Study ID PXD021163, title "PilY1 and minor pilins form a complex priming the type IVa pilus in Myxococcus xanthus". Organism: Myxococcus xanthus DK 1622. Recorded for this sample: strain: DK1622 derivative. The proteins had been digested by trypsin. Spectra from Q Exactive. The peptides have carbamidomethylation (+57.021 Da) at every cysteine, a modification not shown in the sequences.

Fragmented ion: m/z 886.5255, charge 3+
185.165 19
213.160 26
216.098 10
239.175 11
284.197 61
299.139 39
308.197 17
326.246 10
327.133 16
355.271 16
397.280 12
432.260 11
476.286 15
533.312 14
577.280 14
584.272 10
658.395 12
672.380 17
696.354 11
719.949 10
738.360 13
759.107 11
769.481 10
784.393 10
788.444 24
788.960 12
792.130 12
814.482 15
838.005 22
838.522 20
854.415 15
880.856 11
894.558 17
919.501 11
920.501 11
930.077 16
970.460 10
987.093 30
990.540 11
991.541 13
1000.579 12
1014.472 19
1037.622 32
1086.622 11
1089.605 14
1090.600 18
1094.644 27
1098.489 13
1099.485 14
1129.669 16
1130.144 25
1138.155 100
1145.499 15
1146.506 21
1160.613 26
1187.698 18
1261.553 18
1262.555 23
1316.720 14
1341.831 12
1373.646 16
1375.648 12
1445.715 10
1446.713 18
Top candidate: LGLVSNTNALHVAYLRPLLPVLQR
Reliability: 0.90
Formula: C122H205N35O31
Calculated mass: 2656.5541 Da
Error: +0.2 ppm
Bond coverage: 10 of 23
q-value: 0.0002
Protein: HAD-superfamily hydrolase, subfamily IA, variant 3 (MXAN_0877, Q1DDY5)
Organism: Myxococcus xanthus
Neutral mass: 2656.555 Da
Annotated peaks: b3 at 284.197 | y12²⁺ at 719.949 | y13²⁺ at 769.481 | y21³⁺ at 792.130 | y14²⁺ at 838.005 | precursor-NH3³⁺ at 880.856 | y15²⁺ at 894.558 | y16²⁺ at 930.077 | y17²⁺ at 987.093 | y18²⁺ at 1037.622 | y19²⁺ at 1094.644 | y20²⁺ at 1138.155 | y21²⁺ at 1187.698